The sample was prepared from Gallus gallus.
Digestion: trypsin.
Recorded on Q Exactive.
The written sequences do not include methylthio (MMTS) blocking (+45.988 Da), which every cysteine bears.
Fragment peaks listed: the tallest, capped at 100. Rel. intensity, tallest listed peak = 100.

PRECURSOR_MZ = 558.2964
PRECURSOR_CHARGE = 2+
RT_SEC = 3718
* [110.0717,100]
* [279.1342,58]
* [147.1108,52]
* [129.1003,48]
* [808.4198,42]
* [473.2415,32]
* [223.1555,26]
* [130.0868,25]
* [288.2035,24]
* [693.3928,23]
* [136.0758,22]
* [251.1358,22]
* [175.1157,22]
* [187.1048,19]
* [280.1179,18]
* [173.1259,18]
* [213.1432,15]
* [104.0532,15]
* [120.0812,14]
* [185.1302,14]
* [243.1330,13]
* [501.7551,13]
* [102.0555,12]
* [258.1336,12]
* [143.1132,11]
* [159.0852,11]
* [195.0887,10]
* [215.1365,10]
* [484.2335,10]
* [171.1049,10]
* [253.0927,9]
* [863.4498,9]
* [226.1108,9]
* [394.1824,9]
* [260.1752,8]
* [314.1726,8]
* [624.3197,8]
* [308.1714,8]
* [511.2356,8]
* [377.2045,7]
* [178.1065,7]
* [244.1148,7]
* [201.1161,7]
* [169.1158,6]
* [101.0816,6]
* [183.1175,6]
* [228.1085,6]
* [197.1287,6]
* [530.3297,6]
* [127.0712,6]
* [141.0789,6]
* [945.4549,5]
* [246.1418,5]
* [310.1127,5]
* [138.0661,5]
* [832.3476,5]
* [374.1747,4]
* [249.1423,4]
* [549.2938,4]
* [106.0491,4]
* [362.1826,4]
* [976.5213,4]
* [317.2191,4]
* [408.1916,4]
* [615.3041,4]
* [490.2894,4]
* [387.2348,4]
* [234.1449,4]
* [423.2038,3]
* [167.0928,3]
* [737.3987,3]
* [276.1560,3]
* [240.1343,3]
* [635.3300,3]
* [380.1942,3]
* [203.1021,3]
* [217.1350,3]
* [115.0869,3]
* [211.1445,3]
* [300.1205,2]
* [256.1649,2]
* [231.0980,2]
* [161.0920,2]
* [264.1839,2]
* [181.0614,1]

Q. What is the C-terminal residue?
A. Arginine, written R.

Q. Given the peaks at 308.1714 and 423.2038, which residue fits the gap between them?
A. The match is aspartate (D): gap 115.0324, residue mass 115.0269.

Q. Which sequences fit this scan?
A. LGHDYLEIR, almost certain

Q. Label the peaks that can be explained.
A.
  110.0717 imm. H
  808.4198 y6
  473.2415 y7²⁺
  288.2035 y2
  693.3928 y5
  136.0758 imm. Y
  175.1157 y1
  501.7551 y8²⁺
  102.0555 imm. E
  308.1714 b3
  530.3297 y4
  310.1127 int. GHD
  549.2938 prec-H2O²⁺
  423.2038 b4

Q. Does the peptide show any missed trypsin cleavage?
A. None present.

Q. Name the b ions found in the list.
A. b3 and b4.

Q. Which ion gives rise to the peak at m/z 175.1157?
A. The ion at m/z 175.1157 is y1, corresponding to the last residue (R), charge 1+.

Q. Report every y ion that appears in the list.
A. y1, y2, y4, y5, y6, y7 and y8.